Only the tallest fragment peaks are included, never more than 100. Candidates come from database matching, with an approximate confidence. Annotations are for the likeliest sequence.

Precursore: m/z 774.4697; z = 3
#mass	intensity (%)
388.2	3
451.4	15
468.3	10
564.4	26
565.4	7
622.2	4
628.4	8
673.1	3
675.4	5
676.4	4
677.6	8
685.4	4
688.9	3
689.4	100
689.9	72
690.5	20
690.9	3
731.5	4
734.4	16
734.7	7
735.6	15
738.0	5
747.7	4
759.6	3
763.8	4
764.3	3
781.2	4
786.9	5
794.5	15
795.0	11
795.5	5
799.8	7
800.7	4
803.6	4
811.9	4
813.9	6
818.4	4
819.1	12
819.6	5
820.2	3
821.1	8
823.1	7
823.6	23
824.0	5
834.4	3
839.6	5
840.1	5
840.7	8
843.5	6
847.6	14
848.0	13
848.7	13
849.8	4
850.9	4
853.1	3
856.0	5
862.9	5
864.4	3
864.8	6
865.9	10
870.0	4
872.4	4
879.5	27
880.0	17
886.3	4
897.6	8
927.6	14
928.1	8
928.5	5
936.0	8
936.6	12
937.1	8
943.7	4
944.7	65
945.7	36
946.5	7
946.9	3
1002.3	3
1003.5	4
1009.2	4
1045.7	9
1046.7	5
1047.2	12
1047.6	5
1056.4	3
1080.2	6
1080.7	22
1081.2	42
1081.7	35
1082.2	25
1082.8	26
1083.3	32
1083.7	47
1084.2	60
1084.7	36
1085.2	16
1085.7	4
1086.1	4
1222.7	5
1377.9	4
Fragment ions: 451.4 is y(1); 468.3 is b(1); 564.4 is y(2); 565.4 is y(2) 13C; 628.4 is b(2); 677.6 is y(3); 685.4 is b(3); 689.4 is b(6)^2 or y(7)^2; 738.0 is b(7)^2; 794.5 is b(8)^2; 819.1 is y(9)^2; 823.1 is b(9)^2; 847.6 is y(5); 848.0 is y(10)^2; 879.5 is b(10)^2; 936.0 is b(11)^2; 944.7 is y(6); 945.7 is y(6) 13C
Putative IDs:
1) (tmtpro)-YC(cam)GPYK(tmtpro)PLGILK(tmtpro) | high, 99%
Modifications: a TMTpro tag on the N-terminus, carbamidomethylation on C2, a TMTpro tag on K6 and a TMTpro tag on K12; Chemical formula: C91[13C]21H180N18[15N]6O25S; Precursor error: +3.2 ppm; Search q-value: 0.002; Order not fixed by the main ion series: P4-K6

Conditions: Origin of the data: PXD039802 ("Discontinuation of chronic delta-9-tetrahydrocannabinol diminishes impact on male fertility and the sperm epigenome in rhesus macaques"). The sample originates from Macaca mulatta. Sample details: run type: fraction series; material: seminal fluid; mixed conditions: pre-THC, moderate THC, heavy THC and post-discontinuation samples plus pooled reference. Proteolytic enzyme: trypsin. What were the spectra measured on? Orbitrap Fusion. Fragment m/z values are accurate only to about 0.5.